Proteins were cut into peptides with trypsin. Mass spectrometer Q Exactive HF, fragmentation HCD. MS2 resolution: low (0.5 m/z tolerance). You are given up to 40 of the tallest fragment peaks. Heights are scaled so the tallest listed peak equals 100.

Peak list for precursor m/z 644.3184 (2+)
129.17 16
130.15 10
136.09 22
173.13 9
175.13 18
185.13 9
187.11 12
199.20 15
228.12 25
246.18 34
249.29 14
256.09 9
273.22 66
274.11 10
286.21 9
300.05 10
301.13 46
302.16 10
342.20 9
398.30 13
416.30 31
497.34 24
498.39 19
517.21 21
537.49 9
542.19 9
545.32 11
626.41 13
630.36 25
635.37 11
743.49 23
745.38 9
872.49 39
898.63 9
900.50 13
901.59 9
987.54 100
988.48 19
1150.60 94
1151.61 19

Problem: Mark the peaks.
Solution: 175.13 (y1 +R) | 246.18 (y2 +A) | 630.36 (y6) | 743.49 (y7 +L) | 872.49 (y8 +E) | 987.54 (y9 +D) | 1150.60 (y10 +Y) | 301.13 (b2 +HY) | 416.30 (b3 +D) | 545.32 (b4 +E) | 228.12 (y2-H2O) | 398.30 (b3-H2O) | 273.22 (a2) | 517.21 (y5 or a4) | 635.37 (prec-H2O++) | 136.09 (Imm-Y) | 988.48 (y9 M+1) | 1151.61 (y10 M+1)

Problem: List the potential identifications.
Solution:
1. HYDELLAAEAR, probability 99%

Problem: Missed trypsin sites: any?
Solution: Zero.

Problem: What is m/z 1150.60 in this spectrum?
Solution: At m/z 1150.60: y10, corresponding to the last 10 residues (YDELLAAEAR), charge 1+.

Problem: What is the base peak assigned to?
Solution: m/z 987.54 represents y9, namely the last 9 residues (DELLAAEAR), charge 1+.